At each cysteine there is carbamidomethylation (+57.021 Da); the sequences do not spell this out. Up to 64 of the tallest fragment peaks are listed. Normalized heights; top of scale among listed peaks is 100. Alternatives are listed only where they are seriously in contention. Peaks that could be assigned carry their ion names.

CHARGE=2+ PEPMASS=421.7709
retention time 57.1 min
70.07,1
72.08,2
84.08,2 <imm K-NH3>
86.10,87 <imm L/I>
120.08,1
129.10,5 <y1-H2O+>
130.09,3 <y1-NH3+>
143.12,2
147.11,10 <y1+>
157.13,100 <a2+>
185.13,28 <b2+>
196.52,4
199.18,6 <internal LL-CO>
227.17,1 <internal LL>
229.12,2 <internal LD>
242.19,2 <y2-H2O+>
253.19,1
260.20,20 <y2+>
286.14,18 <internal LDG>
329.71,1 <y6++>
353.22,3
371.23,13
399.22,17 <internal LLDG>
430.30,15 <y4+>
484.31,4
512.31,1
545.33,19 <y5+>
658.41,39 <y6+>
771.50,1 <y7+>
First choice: ALLDGIIK [0.99]
Modified residues: none
Formula: C39H71N9O11
Theoretical neutral mass: 841.5273 Da
Intensity explained: 92%
Bond coverage: 6 of 7
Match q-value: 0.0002
Protein match: TOG domain-containing protein (SMACR_00859, A0A8S9A486)
Protein positions: 349-356
Species: Sordaria macrospora
Residues the ladder does not order: G5-I6

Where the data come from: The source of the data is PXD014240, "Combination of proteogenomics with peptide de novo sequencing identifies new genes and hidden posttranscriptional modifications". Origin (species): Sordaria macrospora. Conditions of this sample: strain: R19027 (wild type); genotype: wild type; genome: PRJNA391581; material: mycelium; time: 7 days; medium: BMM liquid medium; method: trypsin digestion, pH 8. Digestion was done with trypsin.